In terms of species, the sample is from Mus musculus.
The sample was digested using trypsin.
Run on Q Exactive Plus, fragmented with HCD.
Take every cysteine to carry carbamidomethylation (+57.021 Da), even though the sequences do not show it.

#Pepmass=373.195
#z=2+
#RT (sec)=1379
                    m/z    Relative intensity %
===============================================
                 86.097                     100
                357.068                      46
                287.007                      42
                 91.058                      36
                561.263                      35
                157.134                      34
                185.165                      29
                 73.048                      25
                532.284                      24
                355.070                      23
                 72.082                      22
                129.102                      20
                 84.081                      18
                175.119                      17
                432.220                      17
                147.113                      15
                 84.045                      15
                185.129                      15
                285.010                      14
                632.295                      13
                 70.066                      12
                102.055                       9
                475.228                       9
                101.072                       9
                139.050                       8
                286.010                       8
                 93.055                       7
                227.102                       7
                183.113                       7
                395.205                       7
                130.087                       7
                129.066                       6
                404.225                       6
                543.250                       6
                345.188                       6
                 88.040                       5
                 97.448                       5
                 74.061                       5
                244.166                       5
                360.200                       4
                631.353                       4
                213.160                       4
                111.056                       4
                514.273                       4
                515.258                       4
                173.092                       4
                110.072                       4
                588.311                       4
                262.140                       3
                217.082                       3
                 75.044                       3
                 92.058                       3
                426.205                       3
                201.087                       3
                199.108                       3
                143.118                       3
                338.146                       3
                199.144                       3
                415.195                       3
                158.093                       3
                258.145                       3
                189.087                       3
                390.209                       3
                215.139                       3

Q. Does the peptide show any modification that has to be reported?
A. No.

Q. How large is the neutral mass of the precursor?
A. It is 744.375 Da, since (m/z − 1.00728) × 2 gives that value.

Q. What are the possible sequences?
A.
* LAEGAER: 95%

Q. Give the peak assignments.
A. 175.12 y1, 432.22 y4, 561.26 y5, 632.30 y6, 185.13 b2, 158.09 y1-NH3, 415.20 y4-NH3, 543.25 y5-H2O, 157.13 a2, 84.05 E-H2O immonium, 86.10 L/I immonium, 102.06 E immonium

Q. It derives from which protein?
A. Coatomer subunit beta' (Copb2, O55029), residues 715 to 721; it is shared, with other genes numbering 1.

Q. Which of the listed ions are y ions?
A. y1, y4, y5 and y6.